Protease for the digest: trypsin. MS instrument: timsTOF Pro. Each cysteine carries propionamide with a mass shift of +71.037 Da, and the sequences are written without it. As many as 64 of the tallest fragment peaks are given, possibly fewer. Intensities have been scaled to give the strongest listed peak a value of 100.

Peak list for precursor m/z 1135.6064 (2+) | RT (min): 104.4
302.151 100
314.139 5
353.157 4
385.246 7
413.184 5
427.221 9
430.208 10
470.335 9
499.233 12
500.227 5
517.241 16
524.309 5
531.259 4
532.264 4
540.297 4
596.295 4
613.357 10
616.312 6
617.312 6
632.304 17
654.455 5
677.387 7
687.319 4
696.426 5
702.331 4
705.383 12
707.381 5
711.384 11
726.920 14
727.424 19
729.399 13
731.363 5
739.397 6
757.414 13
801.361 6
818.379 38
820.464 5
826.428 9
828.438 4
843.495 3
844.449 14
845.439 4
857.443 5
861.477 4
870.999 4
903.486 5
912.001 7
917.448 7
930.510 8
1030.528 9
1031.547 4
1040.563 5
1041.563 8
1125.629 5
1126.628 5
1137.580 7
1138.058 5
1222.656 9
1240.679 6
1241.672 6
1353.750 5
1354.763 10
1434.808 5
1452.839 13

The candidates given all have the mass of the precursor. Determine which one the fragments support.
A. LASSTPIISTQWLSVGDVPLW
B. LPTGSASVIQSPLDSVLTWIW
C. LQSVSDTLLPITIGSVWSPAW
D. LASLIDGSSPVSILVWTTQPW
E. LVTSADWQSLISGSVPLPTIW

D. Matched b and y ions by option: 0 for A, 1 for B, 2 for C, 15 for D and 0 for E.

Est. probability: 0.99
Fragment matches: 302.151 y2; 430.208 y3; 531.259 y4; 632.304 y5; 818.379 y6; 917.448 y7; 1030.528 y8; 385.246 b4; 613.357 b6; 757.414 b8; 844.449 b9; 1040.563 b11; 1240.679 b13; 1353.750 b14; 1452.839 b15; 413.184 y3-NH3; 801.361 y6-NH3; 1125.629 y9-H2O; 739.397 b8-H2O; 826.428 b9-H2O; 1222.656 b13-H2O; 1434.808 b15-H2O; 517.241 int. WTTQ; 1126.628 y9-H2O 13C; 1241.672 b13 13C